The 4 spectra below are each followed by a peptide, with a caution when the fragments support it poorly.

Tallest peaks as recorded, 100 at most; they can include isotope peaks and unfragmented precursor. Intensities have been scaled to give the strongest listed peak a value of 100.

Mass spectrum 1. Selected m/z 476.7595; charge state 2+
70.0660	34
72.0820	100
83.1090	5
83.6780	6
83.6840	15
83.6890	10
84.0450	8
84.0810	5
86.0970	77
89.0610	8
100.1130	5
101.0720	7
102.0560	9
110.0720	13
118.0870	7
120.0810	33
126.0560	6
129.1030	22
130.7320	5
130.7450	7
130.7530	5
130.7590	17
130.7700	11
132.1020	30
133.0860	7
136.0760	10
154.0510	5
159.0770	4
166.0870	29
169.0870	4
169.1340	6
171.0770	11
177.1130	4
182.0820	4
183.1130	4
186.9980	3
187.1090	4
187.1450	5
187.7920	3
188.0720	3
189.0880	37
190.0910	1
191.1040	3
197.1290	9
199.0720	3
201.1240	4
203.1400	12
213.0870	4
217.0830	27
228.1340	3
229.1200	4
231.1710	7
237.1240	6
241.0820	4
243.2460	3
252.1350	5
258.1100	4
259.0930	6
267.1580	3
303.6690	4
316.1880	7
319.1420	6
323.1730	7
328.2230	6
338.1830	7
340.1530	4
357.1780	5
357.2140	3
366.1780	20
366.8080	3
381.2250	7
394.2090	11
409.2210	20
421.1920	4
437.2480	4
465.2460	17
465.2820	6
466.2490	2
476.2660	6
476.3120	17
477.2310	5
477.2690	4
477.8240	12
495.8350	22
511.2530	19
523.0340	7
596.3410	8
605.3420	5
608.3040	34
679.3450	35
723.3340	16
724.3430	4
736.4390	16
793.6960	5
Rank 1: QEVPGPAAAL - moderate
Explained peaks: 70.0660 -> imm(P), 72.0820 -> imm(V), 84.0450 -> imm(E-H2O), 86.0970 -> imm(L/I), 101.0720 -> a1, 102.0560 -> imm(E), 132.1020 -> y1, 203.1400 -> y2, 241.0820 -> b2-NH3, 252.1350 -> PGP internal, 258.1100 -> b2, 323.1730 -> PGPA internal, 340.1530 -> b3-NH3, 357.1780 -> b3, 394.2090 -> PGPAA internal, 465.2460 -> PGPAAA internal, 466.2490 -> PGPAAA internal isotope, 511.2530 -> b5, 596.3410 -> y7, 608.3040 -> b6, 679.3450 -> b7

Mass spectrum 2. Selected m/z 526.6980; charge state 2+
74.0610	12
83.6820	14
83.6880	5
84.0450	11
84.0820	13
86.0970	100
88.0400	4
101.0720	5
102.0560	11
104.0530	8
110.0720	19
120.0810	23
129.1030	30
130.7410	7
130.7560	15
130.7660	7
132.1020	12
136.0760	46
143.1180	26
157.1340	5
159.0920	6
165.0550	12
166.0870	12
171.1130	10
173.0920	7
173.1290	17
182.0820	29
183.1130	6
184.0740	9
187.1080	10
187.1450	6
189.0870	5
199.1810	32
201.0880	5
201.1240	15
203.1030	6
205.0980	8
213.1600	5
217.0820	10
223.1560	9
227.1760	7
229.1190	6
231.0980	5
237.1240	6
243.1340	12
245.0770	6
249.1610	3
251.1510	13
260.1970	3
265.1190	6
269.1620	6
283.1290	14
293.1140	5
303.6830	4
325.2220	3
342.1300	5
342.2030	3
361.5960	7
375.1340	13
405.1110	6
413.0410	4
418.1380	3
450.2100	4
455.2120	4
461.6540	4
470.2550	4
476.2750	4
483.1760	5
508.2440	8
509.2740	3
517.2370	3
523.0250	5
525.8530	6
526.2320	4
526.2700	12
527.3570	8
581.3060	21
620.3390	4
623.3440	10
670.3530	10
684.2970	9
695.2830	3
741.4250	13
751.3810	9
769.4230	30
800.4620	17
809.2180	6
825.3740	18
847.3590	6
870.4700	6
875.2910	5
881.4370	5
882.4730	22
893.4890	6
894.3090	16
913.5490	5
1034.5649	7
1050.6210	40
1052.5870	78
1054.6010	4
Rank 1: unidentified

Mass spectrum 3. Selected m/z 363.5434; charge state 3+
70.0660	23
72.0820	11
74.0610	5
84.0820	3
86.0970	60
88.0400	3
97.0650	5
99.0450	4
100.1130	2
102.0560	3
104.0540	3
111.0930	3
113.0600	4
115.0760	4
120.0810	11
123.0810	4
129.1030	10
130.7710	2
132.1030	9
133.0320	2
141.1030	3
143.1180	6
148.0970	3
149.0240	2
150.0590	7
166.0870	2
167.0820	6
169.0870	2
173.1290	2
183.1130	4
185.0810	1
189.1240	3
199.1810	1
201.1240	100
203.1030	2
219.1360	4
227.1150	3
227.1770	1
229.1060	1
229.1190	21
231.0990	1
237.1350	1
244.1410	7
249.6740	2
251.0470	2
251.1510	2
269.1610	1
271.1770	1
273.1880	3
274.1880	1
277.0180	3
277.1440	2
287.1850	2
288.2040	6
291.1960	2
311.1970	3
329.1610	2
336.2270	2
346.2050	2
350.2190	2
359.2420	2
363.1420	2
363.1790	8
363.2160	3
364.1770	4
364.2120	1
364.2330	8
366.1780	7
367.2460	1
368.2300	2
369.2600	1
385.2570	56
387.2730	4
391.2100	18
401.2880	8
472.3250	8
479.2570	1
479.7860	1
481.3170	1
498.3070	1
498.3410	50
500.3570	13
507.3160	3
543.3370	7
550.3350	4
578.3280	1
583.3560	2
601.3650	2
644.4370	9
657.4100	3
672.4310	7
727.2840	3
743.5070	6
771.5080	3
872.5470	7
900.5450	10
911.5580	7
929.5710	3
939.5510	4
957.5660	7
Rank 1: no reliable match

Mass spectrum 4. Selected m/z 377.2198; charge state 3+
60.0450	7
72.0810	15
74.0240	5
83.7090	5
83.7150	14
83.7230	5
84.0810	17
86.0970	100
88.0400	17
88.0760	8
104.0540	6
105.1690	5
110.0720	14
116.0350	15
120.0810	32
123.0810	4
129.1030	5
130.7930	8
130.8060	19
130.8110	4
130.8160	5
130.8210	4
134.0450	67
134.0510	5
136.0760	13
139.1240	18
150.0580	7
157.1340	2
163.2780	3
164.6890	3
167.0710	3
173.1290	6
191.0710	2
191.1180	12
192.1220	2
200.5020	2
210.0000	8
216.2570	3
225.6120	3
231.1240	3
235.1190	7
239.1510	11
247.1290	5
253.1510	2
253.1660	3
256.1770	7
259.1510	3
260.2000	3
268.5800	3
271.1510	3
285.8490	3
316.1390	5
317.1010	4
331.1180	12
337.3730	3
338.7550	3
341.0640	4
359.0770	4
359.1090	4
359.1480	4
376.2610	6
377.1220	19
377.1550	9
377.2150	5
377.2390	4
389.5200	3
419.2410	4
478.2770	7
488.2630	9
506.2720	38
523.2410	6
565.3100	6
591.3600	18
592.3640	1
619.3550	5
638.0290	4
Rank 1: no reliable match

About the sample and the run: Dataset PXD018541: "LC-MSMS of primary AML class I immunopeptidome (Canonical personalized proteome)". Sample source (organism): Homo sapiens. Prep note: protease digestion skipped. The data come from Q Exactive HF.